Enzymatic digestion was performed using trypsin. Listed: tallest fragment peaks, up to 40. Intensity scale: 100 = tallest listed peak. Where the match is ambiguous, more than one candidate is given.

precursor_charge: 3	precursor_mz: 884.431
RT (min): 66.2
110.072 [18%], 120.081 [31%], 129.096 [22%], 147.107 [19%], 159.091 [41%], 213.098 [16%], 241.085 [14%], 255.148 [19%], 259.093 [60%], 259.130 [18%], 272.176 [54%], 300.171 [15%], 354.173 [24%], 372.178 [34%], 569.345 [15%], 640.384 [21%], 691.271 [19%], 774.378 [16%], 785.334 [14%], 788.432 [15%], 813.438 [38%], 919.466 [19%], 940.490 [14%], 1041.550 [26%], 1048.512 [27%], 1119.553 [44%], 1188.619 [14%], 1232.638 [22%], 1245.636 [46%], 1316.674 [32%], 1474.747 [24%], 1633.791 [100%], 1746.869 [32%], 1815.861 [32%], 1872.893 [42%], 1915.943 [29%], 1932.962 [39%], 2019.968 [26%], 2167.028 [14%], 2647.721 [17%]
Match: EEILFFGPDEGTAGFTNWATLHAK
Estimated probability: 0.99
Chemical formula: C123H175N29O37
Calculated monoisotopic mass: 2650.2704 Da
Share of listed intensity explained: 49%
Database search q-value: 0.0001
Measured neutral mass: 2650.271 Da
Order not shown by the fragments: P8-D9, G11-T12, N17-W18, T20-K24
Fragment ions: 110.072 -> H immonium, 120.081 -> F immonium, 159.091 -> W immonium, 241.085 -> b2-H2O, 259.093 -> b2, 354.173 -> b3-H2O, 372.178 -> b3, 569.345 -> y5, 640.384 -> y6, 940.490 -> y8, 1041.550 -> y9, 1048.512 -> b9, 1188.619 -> y10, 1245.636 -> y11, 1316.674 -> y12, 1474.747 -> y14, 1815.861 -> y17, 1872.893 -> y18, 2019.968 -> y19, 2167.028 -> y20